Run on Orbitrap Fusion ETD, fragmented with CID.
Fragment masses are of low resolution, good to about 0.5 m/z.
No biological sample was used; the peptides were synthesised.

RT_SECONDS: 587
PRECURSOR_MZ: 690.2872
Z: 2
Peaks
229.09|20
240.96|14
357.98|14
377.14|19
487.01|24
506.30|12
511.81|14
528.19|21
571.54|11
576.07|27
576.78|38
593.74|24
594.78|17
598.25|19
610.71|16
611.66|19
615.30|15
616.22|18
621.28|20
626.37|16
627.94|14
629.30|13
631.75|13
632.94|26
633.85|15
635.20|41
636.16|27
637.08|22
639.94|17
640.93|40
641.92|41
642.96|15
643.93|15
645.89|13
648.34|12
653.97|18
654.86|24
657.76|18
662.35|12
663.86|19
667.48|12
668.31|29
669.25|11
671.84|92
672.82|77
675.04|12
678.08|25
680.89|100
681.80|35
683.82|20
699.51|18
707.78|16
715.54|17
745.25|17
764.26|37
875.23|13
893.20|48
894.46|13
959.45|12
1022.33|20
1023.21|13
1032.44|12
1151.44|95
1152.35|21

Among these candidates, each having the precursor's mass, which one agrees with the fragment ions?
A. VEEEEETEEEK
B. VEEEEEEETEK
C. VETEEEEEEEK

Option B.

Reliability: 0.99
Fragment annotation: b2 = 229.09, b3 = 357.98, y3 = 377.14, b4 = 487.01, y4 = 506.30, y8^2+ = 511.81, b5-H2O = 598.25, b5 = 616.22, y5 = 635.20, y10^2+ = 640.93, precursor-H2O^2+ = 680.89, b6 = 745.25, y6 = 764.26, y7 = 893.20, y8 = 1022.33, y8 isotope = 1023.21, y9 = 1151.44, y9 isotope = 1152.35